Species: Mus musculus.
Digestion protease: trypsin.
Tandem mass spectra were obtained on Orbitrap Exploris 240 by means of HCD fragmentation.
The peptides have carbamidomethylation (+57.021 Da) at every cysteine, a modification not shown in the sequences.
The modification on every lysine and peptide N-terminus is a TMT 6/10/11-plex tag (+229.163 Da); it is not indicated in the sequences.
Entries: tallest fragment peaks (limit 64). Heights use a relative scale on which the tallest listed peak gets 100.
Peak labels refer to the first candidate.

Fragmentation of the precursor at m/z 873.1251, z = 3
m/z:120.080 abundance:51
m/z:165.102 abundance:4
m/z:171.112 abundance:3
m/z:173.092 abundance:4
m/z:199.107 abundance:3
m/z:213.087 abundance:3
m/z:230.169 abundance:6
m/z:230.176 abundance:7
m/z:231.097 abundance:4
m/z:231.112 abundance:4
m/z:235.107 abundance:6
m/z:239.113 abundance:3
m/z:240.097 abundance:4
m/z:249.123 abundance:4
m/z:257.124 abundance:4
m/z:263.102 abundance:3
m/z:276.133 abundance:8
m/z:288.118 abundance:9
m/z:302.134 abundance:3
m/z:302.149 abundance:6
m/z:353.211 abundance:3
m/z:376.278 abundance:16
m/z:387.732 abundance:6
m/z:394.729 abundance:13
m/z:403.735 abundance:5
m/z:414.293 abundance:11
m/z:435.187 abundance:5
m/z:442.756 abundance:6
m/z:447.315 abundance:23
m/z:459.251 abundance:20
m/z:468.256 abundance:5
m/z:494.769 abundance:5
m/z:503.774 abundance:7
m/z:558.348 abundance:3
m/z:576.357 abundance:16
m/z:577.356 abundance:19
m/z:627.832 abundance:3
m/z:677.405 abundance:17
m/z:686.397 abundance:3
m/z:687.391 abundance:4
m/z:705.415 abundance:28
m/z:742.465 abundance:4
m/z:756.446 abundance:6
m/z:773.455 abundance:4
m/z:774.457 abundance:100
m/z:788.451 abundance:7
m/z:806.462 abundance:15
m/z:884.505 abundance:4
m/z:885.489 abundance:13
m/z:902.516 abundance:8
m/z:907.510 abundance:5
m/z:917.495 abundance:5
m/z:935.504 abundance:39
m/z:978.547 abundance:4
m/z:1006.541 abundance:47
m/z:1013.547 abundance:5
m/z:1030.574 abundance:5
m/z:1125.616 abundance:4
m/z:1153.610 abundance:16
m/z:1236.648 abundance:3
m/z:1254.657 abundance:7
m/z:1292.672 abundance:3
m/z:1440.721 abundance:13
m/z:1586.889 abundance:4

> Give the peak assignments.
ion	m/z
y1 +K	376.278
y2 +A	447.315
y3 +E	576.357
y4 +T	677.405
y5 +P	774.457
y5^2	387.732
y6 +Q	902.516
y7 +Q	1030.574
y9 +DF	1292.672
b2 +AL	414.293
b3 +Y	577.356
b4 +Q	705.415
b5 +T	806.462
b6 +E	935.504
b7 +A	1006.541
b8 +F	1153.610
b9 +T	1254.657
b11 +AD	1440.721
y3-H2O	558.348
y5-H2O	756.446
y6-H2O	884.505
y6-NH3	885.489
y6-H2O^2	442.756
y7-NH3	1013.547
b5-H2O	788.451
b6-H2O	917.495
b9-H2O	1236.648
a6	907.510
a7	978.547
a8	1125.616
int. PT-CO	171.112
int. TA	173.092
int. PT	199.107
int. TE-H2O	213.087
int. TE	231.097
int. FT-H2O	231.112
int. DF-CO	235.107
int. FT	249.123
int. QQ	257.124
int. DF	263.102
int. FQ	276.133
int. TAD	288.118
int. TEA	302.134
int. FTAD	435.187
immonium F	120.080
whole tag	230.169

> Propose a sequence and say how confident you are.
1) ALYQTEAFTADFQQPTEAK: firm

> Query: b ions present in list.
b2, b3, b4, b5, b6, b7, b8, b9 and b11.

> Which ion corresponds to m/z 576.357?
m/z 576.357 is due to y3, that is, the last 3 residues (EAK), charge 1+.